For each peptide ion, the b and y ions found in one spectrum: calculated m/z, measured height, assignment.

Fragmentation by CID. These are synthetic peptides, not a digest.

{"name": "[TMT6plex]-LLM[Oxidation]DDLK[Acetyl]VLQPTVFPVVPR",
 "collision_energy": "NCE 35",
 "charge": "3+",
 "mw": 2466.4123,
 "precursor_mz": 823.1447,
 "ms2": {"272.1717": [6, "y2"], "343.2543": [5, "b1"], "357.7185": [1, "y6++"], "371.2401": [4, "y3"], "407.2527": [32, "y7++"], "456.3383": [54, "b2"], "470.3085": [1, "y4"], "506.3029": [63, "y9++"], "558.8123": [36, "b7++"], "567.3613": [26, "y5"], "570.3322": [9, "y10++"], "603.3737": [7, "b3"], "608.3464": [66, "b8++"], "626.8743": [6, "y11++"], "664.8885": [26, "b9++"], "676.4084": [7, "y12++"], "714.4297": [35, "y6"], "718.4007": [6, "b4"], "728.9178": [68, "b10++"], "761.4612": [10, "y13++"], "777.4442": [12, "b11++"], "813.4981": [12, "y7"], "833.4276": [4, "b5"], "875.5167": [1, "y15++"], "877.5022": [5, "b13++"], "914.5458": [7, "y8"], "933.0302": [6, "y16++"], "946.5117": [16, "b6"], "951.0364": [19, "b14++"], "999.5628": [3, "b15++"], "1006.5479": [7, "y17++"], "1011.5986": [100, "y9"], "1049.0970": [3, "b16++"], "1063.0900": [4, "y18++"], "1098.6312": [4, "b17++"], "1116.6172": [22, "b7"], "1139.6571": [13, "y10"], "1147.1576": [9, "b18++"], "1215.6857": [12, "b8"], "1252.7412": [5, "y11"], "1328.7697": [11, "b9"], "1351.8097": [2, "y12"], "1456.8282": [29, "b10"], "1753.9971": [1, "b13"]}}

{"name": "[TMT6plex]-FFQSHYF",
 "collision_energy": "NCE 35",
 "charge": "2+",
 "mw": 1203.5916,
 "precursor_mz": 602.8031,
 "ms2": {"329.1496": [10, "y2"], "377.2386": [1, "b1"], "438.7319": [100, "b5++"], "466.2085": [3, "y3"], "520.2635": [91, "b6++"], "524.3070": [2, "b2"], "553.2405": [2, "y4"], "652.3656": [11, "b3"], "739.3976": [24, "b4"], "876.4565": [29, "b5"]}}

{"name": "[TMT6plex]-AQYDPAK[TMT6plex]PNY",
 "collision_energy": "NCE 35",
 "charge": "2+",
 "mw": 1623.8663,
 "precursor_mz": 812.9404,
 "ms2": {"301.2073": [4, "b1"], "393.1768": [3, "y3"], "429.2659": [7, "b2"], "592.3292": [5, "b3"], "616.8556": [60, "b7++"], "665.3820": [3, "b8++"], "707.3562": [100, "b4"], "722.4034": [18, "b9++"], "750.4348": [7, "y4"], "804.4089": [8, "b5"], "875.4460": [3, "b6"], "918.5247": [81, "y6"], "1033.5516": [5, "y7"], "1196.6149": [4, "y8"], "1232.7040": [7, "b7"], "1324.6735": [2, "y9"]}}

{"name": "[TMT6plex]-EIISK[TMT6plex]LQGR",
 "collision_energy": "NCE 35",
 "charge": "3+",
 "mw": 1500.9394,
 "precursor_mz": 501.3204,
 "ms2": {"175.1190": [5, "y1"], "232.1404": [2, "y2"], "359.2128": [7, "b1"], "360.1990": [3, "y3"], "415.7741": [1, "y5++"], "459.2901": [4, "y6++"], "472.2969": [11, "b2"], "473.2831": [5, "y4"], "515.3391": [20, "b5++"], "515.8322": [15, "y7++"], "571.8811": [51, "b6++"], "585.3809": [6, "b3"], "635.9104": [36, "b7++"], "664.4211": [27, "b8++"], "672.4130": [100, "b4"], "917.5730": [1, "y6"]}}